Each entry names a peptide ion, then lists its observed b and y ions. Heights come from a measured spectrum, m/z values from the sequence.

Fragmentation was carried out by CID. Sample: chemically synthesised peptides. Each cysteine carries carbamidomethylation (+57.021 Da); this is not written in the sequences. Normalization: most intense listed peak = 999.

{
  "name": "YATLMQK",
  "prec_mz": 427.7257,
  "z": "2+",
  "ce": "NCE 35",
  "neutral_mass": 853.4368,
  "peak_mz": [147.113,235.108,260.152,275.171,310.675,336.155,346.194,406.212,449.239,519.296,580.280,620.344,691.381,708.339],
  "relInt": [47,387,16,27,30,75,10,128,27,123,29,999,113,51],
  "label": ["y1","b2","y4^2","y2","y5^2","b3","y6^2","y3","b4","y4","b5","y5","y6","b6"]
}

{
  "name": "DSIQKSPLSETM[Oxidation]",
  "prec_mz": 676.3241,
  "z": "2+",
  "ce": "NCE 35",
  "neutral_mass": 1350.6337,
  "peak_mz": [203.066,267.101,316.150,330.172,396.144,435.240,444.209,483.176,518.753,543.277,572.304,575.295,593.801,596.260,618.811,659.336,693.312,756.389,780.344,869.473,908.439,956.505,1036.498,1085.547,1149.582,1186.595],
  "relInt": [16,383,123,5,114,7,300,614,192,38,337,276,192,55,269,851,880,44,854,999,485,367,270,617,7,395],
  "label": ["b2","y2","b3","b6^2","y3","b8^2","b4","y4","y9^2","b10^2","b5","y10^2","b11^2","y5","y11^2","b6","y6","b7","y7","b8","y8","b9","y9","b10","y10","b11"]
}

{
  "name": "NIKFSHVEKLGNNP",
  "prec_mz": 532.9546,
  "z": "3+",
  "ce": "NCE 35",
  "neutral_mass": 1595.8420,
  "peak_mz": [178.618,228.134,230.114,252.152,321.682,344.156,356.229,364.198,386.203,401.178,413.732,435.738,478.253,503.298,504.267,514.262,542.301,547.783,590.330,621.317,627.354,642.357,684.375,685.365,727.389,741.397,741.907,771.400,826.457,870.468,955.500,1007.527,1083.595,1094.559,1241.627,1253.700],
  "relInt": [1,67,15,12,1,5,59,197,4,8,81,82,87,46,57,80,11,13,49,162,103,61,239,540,151,999,999,235,20,112,30,3,6,2,1,1],
  "label": ["b3^2","b2","y2","b4^2","y6^2","y3","b3","b6^2","y7^2","y4","b7^2","y8^2","b8^2","b4","y9^2","y5","b9^2","y10^2","b5","y11^2","b11^2","y6","b12^2","y12^2","b6","b13^2","y13^2","y7","b7","y8","b8","y9","b9","y10","y11","b11"]
}

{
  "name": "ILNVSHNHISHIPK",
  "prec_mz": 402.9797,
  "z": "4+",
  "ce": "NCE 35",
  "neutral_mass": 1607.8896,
  "peak_mz": [122.586,147.113,165.441,179.128,227.175,232.146,244.166,247.658,277.833,291.174,305.831,315.847,332.692,341.218,343.526,347.716,357.250,361.533,372.537,389.714,390.544,416.245,423.567,440.287,455.918,458.243,461.581,473.267,488.269,494.309,499.276,514.785,527.319,541.796,558.301,581.341,585.312,626.831,634.847,664.378,683.373,691.868,694.425,748.410,778.421,831.484,915.480,945.526,1028.564],
  "relInt": [1,7,1,2,81,4,29,6,1,8,8,2,6,10,5,28,10,7,12,6,38,8,55,4,128,33,999,16,8,50,576,6,1,21,7,34,220,42,51,1,7,12,5,1,1,1,1,1,1],
  "label": ["y2^2","y1","y4^3","y3^2","b2","y6^3","y2","y4^2","y7^3","y5^2","b8^3","y8^3","b6^2","b3","b9^3","y6^2","y3","y9^3","b10^3","b7^2","y10^3","y7^2","y11^3","b4","b12^3","b8^2","y12^3","y8^2","b13^3","y4","y13^3","b9^2","b5","y9^2","b10^2","y5","y10^2","b11^2","y11^2","b6","b12^2","y12^2","y6","y13^2","b7","y7","b8","y8","b9"]
}